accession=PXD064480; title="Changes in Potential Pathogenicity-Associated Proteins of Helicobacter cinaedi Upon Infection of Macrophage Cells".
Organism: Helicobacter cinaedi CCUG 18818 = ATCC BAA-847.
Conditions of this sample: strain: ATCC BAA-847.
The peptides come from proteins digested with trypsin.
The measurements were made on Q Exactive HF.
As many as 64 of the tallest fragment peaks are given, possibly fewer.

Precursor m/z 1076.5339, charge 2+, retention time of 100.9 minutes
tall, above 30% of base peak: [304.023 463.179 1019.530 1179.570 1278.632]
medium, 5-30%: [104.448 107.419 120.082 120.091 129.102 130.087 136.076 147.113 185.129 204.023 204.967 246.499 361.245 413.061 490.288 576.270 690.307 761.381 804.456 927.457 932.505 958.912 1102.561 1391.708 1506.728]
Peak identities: [(147.113, "y(1) +K"), (361.245, "y(3) +TL"), (490.288, "y(4) +E"), (804.456, "y(8)"), (932.505, "y(10) +GA"), (1019.530, "y(11) +S"), (1179.570, "y(12) +C(+57.02)"), (1278.632, "y(13) +V"), (1391.708, "y(14) +L"), (1506.728, "y(15) +D"), (927.457, "y(18)^2 +PSY"), (185.129, "b(2) +IA"), (129.102, "y(1)-H2O"), (130.087, "y(1)-NH3"), (463.179, "internal PSYD"), (576.270, "internal PSYDL"), (136.076, "imm Y")]
Top candidate: IANPSYDLVC(+57.02)SGASGAVETLK, probability 0.99
PTMs: carbamidomethylation on C10
Bond coverage: 12 of 20
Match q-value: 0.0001
Protein match: Peptide methionine sulfoxide reductase MsrA (mrsA, A0AAI8MPP8)
Location: 36-56
Organism: Helicobacter cinaedi
Observed mass: 2151.053 Da
Order not shown by the fragments: I1-A2, P4-Y6, G12-A13, S14-V17, T19-L20